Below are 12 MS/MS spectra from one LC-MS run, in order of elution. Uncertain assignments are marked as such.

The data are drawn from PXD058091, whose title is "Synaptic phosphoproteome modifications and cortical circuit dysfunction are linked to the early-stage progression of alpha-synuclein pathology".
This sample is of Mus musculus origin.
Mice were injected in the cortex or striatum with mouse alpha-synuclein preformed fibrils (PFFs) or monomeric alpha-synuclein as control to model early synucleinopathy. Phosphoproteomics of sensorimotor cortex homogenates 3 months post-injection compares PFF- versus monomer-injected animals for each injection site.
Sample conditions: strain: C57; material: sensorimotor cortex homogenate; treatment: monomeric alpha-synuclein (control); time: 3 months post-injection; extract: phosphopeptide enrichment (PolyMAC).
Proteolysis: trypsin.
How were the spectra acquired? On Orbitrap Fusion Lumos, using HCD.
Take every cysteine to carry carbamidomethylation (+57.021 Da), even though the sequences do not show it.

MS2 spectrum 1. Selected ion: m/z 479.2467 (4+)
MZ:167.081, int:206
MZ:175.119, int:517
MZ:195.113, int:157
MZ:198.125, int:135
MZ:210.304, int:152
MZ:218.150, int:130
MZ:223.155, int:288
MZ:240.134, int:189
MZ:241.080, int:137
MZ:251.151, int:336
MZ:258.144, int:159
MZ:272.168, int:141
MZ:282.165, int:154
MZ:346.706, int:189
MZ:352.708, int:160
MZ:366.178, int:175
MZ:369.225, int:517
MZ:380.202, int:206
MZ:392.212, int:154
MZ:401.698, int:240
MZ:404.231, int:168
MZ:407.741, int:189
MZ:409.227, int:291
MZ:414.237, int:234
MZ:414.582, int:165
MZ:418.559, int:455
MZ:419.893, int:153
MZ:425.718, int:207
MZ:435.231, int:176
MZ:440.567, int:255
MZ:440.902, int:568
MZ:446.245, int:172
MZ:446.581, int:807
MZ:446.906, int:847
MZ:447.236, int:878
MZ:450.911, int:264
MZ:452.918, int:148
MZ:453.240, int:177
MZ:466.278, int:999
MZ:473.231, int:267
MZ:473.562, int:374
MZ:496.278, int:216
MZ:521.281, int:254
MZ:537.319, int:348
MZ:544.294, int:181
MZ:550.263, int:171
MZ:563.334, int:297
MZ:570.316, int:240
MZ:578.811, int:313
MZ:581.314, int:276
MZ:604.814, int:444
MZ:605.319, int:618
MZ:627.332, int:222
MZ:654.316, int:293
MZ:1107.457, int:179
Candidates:
1) YRTEKPSKS[+79.9663]PPPPPPR [65%]
2) YRTEKPS[+79.9663]KSPPPPPPR [25%]
These differ only in where the modification sits.
Taxon: Mus musculus; Precursor neutral mass: 1912.958 Da
Peak assignments, assuming the first: 466.278 -> y4 | 175.119 -> y1 | 369.225 -> y3 | 578.811 -> b10-H3PO4^2+ | 563.334 -> y5 | 627.332 -> b11-H3PO4^2+ | 550.263 -> b4 | 282.165 -> y5^2+ | 272.168 -> y2

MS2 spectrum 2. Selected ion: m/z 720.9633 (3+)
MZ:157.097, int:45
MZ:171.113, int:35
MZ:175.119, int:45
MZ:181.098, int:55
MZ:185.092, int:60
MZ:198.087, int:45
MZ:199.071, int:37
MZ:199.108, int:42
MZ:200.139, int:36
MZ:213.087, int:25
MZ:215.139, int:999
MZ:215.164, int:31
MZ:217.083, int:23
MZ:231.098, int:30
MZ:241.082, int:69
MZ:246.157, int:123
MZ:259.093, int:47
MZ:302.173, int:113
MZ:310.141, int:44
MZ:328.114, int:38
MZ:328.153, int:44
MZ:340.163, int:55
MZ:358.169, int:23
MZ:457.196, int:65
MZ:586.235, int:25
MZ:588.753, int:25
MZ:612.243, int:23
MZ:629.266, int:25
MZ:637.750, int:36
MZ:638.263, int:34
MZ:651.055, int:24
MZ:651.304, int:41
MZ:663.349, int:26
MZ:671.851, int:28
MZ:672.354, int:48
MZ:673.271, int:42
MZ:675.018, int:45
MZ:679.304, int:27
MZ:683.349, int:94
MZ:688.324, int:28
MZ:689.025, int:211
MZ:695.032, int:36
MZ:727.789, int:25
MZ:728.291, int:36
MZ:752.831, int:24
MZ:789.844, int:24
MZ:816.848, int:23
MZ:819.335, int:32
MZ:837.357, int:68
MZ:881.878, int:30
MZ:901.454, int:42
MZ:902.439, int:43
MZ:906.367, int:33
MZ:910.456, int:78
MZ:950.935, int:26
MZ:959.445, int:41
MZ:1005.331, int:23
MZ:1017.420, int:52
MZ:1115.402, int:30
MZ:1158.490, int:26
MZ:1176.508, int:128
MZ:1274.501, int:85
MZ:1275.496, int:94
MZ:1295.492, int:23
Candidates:
1) AAQSPQQHSS[+79.9663]GDPTEEESPV [40%]
2) AAQSPQQHS[+79.9663]SGDPTEEESPV [25%]
3) AAQS[+79.9663]PQQHSSGDPTEEESPV [25%]
These differ only in where the modification sits.
Taxon: Mus musculus; Precursor neutral mass: 2159.868 Da
Peak assignments, assuming the first: 215.139 -> y2 | 1176.508 -> b12-H3PO4 | 302.173 -> y3 | 1275.496 -> b12 isotope | 1274.501 -> b12 | 457.196 -> internal PTEE | 340.163 -> b4-H2O | 310.141 -> internal PTE-H2O | 328.153 -> internal PTE | 673.271 -> internal PTEEES | 728.291 -> b14-NH3^2+ | 637.750 -> b12^2+ | 586.235 -> internal PTEEE | 727.789 -> b14-H2O^2+ | 588.753 -> b12-H3PO4^2+ | 358.169 -> b4 | 816.848 -> b16-H3PO4^2+ | 1295.492 -> y12-H2O

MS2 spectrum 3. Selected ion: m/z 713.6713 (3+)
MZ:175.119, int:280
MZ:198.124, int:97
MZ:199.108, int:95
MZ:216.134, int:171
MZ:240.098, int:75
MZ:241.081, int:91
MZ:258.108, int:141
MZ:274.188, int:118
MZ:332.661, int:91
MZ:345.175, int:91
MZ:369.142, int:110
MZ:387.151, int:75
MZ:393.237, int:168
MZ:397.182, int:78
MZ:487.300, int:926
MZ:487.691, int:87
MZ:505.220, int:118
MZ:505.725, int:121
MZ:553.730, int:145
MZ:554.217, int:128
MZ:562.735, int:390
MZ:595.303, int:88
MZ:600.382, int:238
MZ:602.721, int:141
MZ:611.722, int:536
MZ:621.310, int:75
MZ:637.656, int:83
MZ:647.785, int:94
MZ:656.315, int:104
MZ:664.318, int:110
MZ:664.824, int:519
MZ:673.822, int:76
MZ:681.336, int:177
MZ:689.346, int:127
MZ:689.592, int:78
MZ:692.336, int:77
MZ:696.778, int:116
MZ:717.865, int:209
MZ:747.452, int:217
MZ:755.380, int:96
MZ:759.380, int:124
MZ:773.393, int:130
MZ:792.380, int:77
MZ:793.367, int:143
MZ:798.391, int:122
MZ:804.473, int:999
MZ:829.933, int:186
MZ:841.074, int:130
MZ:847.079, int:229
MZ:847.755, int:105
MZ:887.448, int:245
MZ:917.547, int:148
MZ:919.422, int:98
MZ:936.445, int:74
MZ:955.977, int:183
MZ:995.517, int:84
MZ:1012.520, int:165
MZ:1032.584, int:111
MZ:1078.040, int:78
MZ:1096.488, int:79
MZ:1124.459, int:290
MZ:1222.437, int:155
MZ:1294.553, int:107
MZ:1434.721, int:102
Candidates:
1) RVHSDS[+79.9663]ETDDIGFIPSKR [95%]
2) RVHS[+79.9663]DSETDDIGFIPSKR [5%]
These differ only in where the modification sits.
Mass error: +5.9 ppm; Explained intensity: 55%; Taxon: Mus musculus; Precursor neutral mass: 2137.992 Da
Peak assignments, assuming the first: 804.473 -> y7 | 487.300 -> y4 | 611.722 -> b10^2+ | 562.735 -> b10-H3PO4^2+ | 1124.459 -> b10-H3PO4 | 175.119 -> y1 | 600.382 -> y5 | 747.452 -> y6 | 216.134 -> internal SK | 393.237 -> b3 | 1222.437 -> b10 | 917.547 -> y8 | 793.367 -> b7-H3PO4 | 602.721 -> b10-H2O^2+ | 689.346 -> y12^2+ | 505.725 -> b9-H3PO4^2+ isotope | 505.220 -> b9-H3PO4^2+ | 696.778 -> b12^2+ | 1032.584 -> y9 | 664.318 -> b6-H3PO4 | 1294.553 -> b12-H3PO4 | 198.124 -> internal SK-H2O | 647.785 -> b12-H3PO4^2+ | 332.661 -> b6-H3PO4^2+ | 487.691 -> b8-H2O^2+ | 397.182 -> b7-H3PO4^2+

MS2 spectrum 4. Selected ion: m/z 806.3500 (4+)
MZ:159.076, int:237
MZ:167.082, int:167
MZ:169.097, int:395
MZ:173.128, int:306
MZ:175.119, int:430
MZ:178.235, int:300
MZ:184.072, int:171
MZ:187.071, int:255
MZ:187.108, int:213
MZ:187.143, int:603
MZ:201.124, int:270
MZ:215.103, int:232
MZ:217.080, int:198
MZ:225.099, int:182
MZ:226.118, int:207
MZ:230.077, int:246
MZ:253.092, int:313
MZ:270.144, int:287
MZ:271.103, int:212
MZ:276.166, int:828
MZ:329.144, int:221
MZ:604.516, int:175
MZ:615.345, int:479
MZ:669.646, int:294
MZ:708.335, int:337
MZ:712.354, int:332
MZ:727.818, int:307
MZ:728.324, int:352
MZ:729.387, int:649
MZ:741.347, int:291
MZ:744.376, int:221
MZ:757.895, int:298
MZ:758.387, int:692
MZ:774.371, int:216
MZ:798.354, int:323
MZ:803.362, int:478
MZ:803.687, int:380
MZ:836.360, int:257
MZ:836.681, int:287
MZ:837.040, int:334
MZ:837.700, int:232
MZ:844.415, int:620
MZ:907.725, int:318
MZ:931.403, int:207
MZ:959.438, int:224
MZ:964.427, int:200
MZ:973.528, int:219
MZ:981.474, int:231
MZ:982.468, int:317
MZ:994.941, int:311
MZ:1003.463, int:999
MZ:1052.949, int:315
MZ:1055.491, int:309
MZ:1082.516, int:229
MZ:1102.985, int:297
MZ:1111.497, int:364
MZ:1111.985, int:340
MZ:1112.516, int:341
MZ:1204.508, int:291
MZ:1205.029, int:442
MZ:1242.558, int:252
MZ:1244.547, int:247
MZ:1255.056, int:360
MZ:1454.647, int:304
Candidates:
1) VDNSSLTGESEPQTRS[+79.9663]PDCTHDNPLETR [80%]
2) VDNSSLTGESEPQT[+79.9663]RSPDCTHDNPLETR [15%]
These differ only in where the modification sits.
Taxon: Mus musculus; Precursor neutral mass: 3221.371 Da
Peak assignments, assuming the first: 1003.463 -> y17-H3PO4^2+ | 276.166 -> y2 | 729.387 -> y6 | 844.415 -> y7 | 615.345 -> y5 | 175.119 -> y1 | 1111.497 -> y19-H3PO4^2+ | 1255.056 -> y22-H3PO4^2+ | 728.324 -> y12^2+ isotope | 712.354 -> y6-NH3 | 727.818 -> y12^2+ | 1454.647 -> y12 | 1242.558 -> y10 | 215.103 -> b2 | 981.474 -> y8 | 1082.516 -> y9 | 329.144 -> b3 | 774.371 -> b8 | 187.108 -> a2

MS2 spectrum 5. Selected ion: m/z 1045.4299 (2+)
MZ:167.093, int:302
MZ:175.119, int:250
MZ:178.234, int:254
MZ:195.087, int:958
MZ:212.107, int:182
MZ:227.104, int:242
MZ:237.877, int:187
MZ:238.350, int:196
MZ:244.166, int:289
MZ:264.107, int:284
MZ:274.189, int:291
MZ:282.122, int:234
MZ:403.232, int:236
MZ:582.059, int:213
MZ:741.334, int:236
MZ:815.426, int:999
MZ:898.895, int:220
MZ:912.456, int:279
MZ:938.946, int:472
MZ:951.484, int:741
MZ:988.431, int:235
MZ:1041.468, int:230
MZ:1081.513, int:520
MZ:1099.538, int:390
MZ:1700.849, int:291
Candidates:
1) GHSETS[+79.9663]TLSS[+79.9663]QPSIDEVR [30%]
2) GHSETS[+79.9663]TLS[+79.9663]SQPSIDEVR [15%]
3) GHSETST[+79.9663]LSS[+79.9663]QPSIDEVR [15%]
4) GHSET[+79.9663]STLSS[+79.9663]QPSIDEVR [10%]
5) something unlisted [30%]
These differ only in where the modification sits.
Precursor neutral mass: 2088.845 Da
Peak assignments, assuming the first: 815.426 -> y7 | 195.087 -> b2 | 1099.538 -> y10-H3PO4 | 167.093 -> a2 | 274.189 -> y2 | 264.107 -> b3-H2O | 175.119 -> y1 | 403.232 -> y3 | 282.122 -> b3

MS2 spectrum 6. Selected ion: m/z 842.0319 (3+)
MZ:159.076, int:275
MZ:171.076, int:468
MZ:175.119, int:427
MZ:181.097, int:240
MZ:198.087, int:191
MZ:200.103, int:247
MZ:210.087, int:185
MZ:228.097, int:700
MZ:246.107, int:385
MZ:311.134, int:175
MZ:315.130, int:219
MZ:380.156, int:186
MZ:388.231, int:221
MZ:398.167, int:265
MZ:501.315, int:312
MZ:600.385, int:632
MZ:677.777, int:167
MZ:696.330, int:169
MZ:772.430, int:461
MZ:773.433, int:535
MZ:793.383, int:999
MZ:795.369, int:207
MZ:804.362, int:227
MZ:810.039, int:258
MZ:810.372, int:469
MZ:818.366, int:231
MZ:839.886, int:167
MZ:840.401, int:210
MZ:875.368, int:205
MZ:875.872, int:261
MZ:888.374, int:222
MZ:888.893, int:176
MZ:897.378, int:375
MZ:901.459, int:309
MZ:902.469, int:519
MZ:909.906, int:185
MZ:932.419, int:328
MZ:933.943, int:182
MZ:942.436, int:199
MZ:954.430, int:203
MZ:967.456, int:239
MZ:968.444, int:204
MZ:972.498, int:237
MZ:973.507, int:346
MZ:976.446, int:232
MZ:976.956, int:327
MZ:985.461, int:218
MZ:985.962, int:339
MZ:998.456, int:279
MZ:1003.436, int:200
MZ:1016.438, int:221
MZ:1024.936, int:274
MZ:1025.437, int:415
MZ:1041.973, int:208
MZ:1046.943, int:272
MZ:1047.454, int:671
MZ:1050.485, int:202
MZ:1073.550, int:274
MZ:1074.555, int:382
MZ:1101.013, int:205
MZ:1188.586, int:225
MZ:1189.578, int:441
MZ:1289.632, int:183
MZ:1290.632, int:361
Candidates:
1) SASTES[+79.9663]GFHNHTDTAEGDVLAAAR [90%]
Mass error: +3.0 ppm; Explained intensity: 29%; Taxon: Mus musculus; Precursor neutral mass: 2523.074 Da
Peak assignments: 228.097 -> b3-H2O | 600.385 -> y6 | 772.430 -> y8 | 175.119 -> y1 | 1025.437 -> y19^2+ isotope | 246.107 -> b3 | 501.315 -> y5 | 901.459 -> y9 | 159.076 -> b2 | 1073.550 -> y11 | 1024.936 -> y19^2+ | 972.498 -> y10 | 1188.586 -> y12 | 1016.438 -> y19-NH3^2+ | 388.231 -> y4 | 1289.632 -> y13

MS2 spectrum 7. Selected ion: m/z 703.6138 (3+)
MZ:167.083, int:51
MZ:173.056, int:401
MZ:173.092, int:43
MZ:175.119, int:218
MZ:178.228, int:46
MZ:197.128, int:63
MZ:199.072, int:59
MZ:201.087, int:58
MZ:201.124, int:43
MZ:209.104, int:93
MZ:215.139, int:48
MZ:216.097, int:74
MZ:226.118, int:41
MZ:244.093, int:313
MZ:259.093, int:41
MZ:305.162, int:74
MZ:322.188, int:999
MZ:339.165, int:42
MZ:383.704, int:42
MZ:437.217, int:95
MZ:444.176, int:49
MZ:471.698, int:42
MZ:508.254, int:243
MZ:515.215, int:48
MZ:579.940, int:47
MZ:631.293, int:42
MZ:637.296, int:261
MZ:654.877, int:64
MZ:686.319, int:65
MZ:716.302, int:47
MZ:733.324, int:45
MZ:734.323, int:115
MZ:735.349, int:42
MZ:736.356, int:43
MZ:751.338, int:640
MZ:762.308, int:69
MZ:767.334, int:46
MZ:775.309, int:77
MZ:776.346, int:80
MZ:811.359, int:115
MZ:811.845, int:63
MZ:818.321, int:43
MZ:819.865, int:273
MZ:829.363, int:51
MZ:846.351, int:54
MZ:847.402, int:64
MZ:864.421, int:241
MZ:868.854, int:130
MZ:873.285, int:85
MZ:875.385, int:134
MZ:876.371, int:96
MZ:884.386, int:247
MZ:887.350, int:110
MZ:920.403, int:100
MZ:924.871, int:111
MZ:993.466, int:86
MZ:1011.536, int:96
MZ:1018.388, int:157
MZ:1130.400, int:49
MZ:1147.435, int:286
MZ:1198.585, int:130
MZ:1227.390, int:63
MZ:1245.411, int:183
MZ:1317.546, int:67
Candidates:
1) DGAESSRDS[+79.9663]MEINEADFR [80%]
2) DGAESS[+79.9663]RDSMEINEADFR [15%]
These differ only in where the modification sits.
Taxon: Mus musculus; Precursor neutral mass: 2107.820 Da
Peak assignments, assuming the first: 322.188 -> y2 | 751.338 -> y6 | 173.056 -> b2 | 244.093 -> b3 | 1147.435 -> b11-H3PO4 | 819.865 -> y14-H3PO4^2+ | 637.296 -> y5 | 884.386 -> y15-H3PO4^2+ | 508.254 -> y4 | 864.421 -> y7 | 175.119 -> y1 | 1245.411 -> b11 | 1018.388 -> b10-H3PO4 | 868.854 -> y14^2+ | 924.871 -> y15-NH3^2+ | 887.350 -> b9-H3PO4 | 437.217 -> y3 | 993.466 -> y8 | 776.346 -> y13-H3PO4^2+ | 305.162 -> y2-NH3 | 216.097 -> a3 | 847.402 -> y7-NH3 | 1227.390 -> b11-H2O | 201.087 -> internal AE | 444.176 -> b9-H3PO4^2+ | 733.324 -> y6-H2O | 818.321 -> b8 | 173.092 -> internal AE-CO

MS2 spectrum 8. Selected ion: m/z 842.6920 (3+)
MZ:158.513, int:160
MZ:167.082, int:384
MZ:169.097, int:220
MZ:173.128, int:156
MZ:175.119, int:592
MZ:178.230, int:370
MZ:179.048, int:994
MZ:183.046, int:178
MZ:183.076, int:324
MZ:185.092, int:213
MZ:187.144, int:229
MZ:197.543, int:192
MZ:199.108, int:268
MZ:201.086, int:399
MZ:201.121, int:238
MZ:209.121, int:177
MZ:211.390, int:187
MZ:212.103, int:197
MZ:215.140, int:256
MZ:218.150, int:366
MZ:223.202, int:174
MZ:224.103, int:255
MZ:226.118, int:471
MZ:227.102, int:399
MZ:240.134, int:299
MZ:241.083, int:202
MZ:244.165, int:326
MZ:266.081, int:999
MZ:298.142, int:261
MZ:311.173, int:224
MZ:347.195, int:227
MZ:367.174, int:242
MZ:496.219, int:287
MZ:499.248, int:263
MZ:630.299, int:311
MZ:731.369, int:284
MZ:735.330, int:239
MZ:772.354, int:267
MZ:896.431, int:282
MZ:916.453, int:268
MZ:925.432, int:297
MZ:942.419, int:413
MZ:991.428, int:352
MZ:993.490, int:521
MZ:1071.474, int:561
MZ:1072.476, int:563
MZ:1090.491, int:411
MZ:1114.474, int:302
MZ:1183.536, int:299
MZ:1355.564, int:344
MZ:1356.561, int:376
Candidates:
1) TLSQS[+79.9663]SESGTLPSGPPGHTMEVSC [25%]
2) TLS[+79.9663]QSSESGTLPSGPPGHTMEVSC [25%]
3) TLSQSSESGT[+79.9663]LPSGPPGHTMEVSC [15%]
4) TLSQSSES[+79.9663]GTLPSGPPGHTMEVSC [10%]
5) something unlisted [25%]
These differ only in where the modification sits.
Precursor neutral mass: 2525.054 Da
Peak assignments, assuming the first: 266.081 -> y2 | 179.048 -> y1 | 942.419 -> b19-H2O^2+ | 1356.561 -> b13 isotope | 1355.564 -> b13 | 1114.474 -> y10 | 499.248 -> b5-H3PO4 | 215.140 -> b2 | 187.144 -> a2

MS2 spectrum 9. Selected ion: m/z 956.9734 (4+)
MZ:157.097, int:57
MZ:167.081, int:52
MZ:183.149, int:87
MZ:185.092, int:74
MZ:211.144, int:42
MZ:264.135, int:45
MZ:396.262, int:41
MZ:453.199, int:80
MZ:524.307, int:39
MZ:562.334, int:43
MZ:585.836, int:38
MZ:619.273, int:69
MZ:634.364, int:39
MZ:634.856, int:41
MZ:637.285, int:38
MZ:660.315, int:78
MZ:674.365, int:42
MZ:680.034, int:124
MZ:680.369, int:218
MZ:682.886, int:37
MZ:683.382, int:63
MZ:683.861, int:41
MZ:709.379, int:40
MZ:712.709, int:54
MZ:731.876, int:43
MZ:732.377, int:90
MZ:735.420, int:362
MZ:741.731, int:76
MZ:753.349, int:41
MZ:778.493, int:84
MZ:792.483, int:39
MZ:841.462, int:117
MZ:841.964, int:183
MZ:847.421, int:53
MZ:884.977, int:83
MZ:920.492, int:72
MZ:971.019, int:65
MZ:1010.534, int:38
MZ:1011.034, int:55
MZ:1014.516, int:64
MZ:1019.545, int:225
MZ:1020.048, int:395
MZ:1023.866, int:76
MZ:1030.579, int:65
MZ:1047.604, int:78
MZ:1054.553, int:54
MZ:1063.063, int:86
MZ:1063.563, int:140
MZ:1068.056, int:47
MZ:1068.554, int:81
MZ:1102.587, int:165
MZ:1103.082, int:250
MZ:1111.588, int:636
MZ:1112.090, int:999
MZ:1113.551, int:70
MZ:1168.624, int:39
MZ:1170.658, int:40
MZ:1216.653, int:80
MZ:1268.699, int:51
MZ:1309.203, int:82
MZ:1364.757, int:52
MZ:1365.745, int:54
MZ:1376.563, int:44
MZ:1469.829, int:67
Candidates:
1) IAKT[+79.9663]PS[+79.9663]PPEEPSPLPSPTASPNHTLAPASPAPVRPR [20%]
2) IAKT[+79.9663]PSPPEEPSPLPSPTAS[+79.9663]PNHTLAPASPAPVRPR [10%]
3) IAKT[+79.9663]PSPPEEPSPLPS[+79.9663]PTASPNHTLAPASPAPVRPR [10%]
4) IAKT[+79.9663]PSPPEEPS[+79.9663]PLPSPTASPNHTLAPASPAPVRPR [5%]
5) something unlisted [55%]
These differ only in where the modification sits.
Precursor neutral mass: 3823.864 Da
Peak assignments, assuming the first: 735.420 -> y14^2+ | 1103.082 -> y22-NH3^2+ isotope | 1102.587 -> y22-NH3^2+ | 660.315 -> b6-H3PO4 | 1047.604 -> y10 | 1469.829 -> y14 | 1030.579 -> y10-NH3 | 1011.034 -> y20-NH3^2+ isotope | 1376.563 -> b12-H2O | 396.262 -> b4-H3PO4 | 524.307 -> y10^2+ | 792.483 -> y7 | 1010.534 -> y20-NH3^2+

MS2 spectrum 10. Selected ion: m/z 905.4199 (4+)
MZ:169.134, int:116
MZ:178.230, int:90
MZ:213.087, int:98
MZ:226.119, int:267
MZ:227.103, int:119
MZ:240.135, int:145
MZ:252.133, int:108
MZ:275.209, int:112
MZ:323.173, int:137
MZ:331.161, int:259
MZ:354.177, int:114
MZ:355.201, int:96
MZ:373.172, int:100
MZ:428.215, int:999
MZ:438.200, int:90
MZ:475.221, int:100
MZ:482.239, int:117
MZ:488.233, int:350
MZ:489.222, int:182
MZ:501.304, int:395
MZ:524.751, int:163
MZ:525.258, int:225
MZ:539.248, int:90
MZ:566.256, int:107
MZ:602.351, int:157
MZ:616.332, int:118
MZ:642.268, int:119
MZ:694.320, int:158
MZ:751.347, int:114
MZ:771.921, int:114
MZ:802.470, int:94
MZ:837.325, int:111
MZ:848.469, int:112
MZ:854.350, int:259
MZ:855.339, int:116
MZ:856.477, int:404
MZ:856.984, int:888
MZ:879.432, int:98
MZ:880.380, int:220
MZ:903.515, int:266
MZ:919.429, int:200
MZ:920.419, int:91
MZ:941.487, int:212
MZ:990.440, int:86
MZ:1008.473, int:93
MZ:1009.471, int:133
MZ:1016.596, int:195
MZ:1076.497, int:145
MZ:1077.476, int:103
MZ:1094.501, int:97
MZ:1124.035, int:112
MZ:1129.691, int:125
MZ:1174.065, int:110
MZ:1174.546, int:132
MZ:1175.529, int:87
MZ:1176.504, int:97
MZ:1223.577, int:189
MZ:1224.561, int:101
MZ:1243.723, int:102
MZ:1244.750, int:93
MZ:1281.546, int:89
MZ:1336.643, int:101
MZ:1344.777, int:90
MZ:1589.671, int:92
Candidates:
1) [+42.0106]-SDKDPPES[+79.9663]PVVTGVASTLKDENCEPVEKPEDK [75%]
2) [+42.0106]-S[+79.9663]DKDPPESPVVTGVASTLKDENCEPVEKPEDK [10%]
3) something unlisted [15%]
These differ only in where the modification sits.
Taxon: Mus musculus; Precursor neutral mass: 3617.650 Da
Peak assignments, assuming the first: 488.233 -> y4 | 880.380 -> b8-H3PO4 | 941.487 -> y8 | 489.222 -> b9-H3PO4^2+ | 1076.497 -> b10-H3PO4 | 1009.471 -> y17^2+ | 616.332 -> y5 | 373.172 -> b3

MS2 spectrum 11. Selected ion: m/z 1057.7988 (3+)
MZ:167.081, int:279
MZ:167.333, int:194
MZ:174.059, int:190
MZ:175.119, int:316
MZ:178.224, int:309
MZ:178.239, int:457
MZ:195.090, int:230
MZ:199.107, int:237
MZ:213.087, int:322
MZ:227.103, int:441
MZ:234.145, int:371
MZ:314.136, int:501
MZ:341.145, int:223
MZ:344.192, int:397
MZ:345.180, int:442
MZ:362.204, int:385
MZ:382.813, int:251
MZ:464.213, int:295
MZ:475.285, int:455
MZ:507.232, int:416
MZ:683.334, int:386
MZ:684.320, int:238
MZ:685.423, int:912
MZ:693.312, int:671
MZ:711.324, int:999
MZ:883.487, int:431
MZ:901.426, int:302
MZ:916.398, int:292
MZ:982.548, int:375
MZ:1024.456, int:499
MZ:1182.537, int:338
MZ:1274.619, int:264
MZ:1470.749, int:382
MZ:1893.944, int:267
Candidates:
1) GHTQTWPDTSS[+79.9663]PEVMQTQVES[+79.9663]PLLQSK [65%]
2) GHTQTWPDTS[+79.9663]SPEVMQTQVES[+79.9663]PLLQSK [20%]
3) something unlisted [15%]
These differ only in where the modification sits.
Taxon: Mus musculus; Precursor neutral mass: 3170.375 Da
Peak assignments, assuming the first: 711.324 -> b6 | 685.423 -> y6 | 693.312 -> b6-H2O | 314.136 -> internal PDT | 1024.456 -> b9 | 475.285 -> y4 | 345.180 -> y3-NH3 | 227.103 -> internal PE | 883.487 -> y8-H3PO4 | 507.232 -> b5-H2O | 344.192 -> y3-H2O | 362.204 -> y3 | 1470.749 -> y13-H3PO4 | 982.548 -> y9-H3PO4 | 234.145 -> y2 | 213.087 -> internal PD | 199.107 -> internal PE-CO | 195.090 -> b2

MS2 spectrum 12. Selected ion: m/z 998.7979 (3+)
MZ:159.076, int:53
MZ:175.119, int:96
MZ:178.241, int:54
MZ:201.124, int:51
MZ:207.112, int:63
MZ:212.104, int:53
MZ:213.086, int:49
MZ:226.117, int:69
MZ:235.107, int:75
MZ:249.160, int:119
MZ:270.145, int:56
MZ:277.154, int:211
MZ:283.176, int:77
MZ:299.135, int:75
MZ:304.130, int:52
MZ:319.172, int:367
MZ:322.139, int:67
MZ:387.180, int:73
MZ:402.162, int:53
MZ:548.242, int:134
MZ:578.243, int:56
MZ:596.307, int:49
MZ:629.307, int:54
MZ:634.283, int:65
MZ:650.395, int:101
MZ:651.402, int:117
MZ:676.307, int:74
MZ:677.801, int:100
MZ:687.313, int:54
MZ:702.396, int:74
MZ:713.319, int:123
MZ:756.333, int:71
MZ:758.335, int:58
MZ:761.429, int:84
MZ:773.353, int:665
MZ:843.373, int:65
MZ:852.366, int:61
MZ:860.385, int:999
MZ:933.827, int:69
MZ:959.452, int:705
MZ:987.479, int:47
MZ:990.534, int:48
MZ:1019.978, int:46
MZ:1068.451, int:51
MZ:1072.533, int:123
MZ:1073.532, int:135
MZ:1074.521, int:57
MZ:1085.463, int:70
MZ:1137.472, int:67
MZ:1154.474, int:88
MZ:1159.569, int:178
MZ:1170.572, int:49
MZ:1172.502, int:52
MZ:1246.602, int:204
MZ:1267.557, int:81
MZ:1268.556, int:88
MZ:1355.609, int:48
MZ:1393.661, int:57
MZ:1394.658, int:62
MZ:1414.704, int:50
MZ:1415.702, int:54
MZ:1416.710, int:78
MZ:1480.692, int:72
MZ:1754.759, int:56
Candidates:
1) IYIDS[+79.9663]PTNTSISAASFSSLVSPQGGDGSR [90%]
2) IYIDSPT[+79.9663]NTSISAASFSSLVSPQGGDGSR [5%]
These differ only in where the modification sits.
Mass error: +2.1 ppm; Explained intensity: 70%; Taxon: Mus musculus; Precursor neutral mass: 2993.372 Da
Peak assignments, assuming the first: 860.385 -> y9 | 959.452 -> y10 | 773.353 -> y8 | 319.172 -> y3 | 277.154 -> b2 | 1246.602 -> y13 | 1159.569 -> y12 | 1073.532 -> y11 isotope | 548.242 -> y6 | 1072.533 -> y11 | 249.160 -> a2 | 175.119 -> y1 | 1154.474 -> b10-H2O | 1268.556 -> b11-H2O isotope | 1267.557 -> b11-H2O | 1416.710 -> b14-H3PO4 | 235.107 -> internal SF | 387.180 -> y8^2+ | 1480.692 -> y15 | 756.333 -> y8-NH3 | 1085.463 -> b9 | 226.117 -> internal PQ | 322.139 -> internal SFS | 207.112 -> internal SF-CO | 1394.658 -> y14 isotope | 1393.661 -> y14 | 159.076 -> internal SA | 304.130 -> internal SFS-H2O | 201.124 -> internal SI | 987.479 -> b9-H3PO4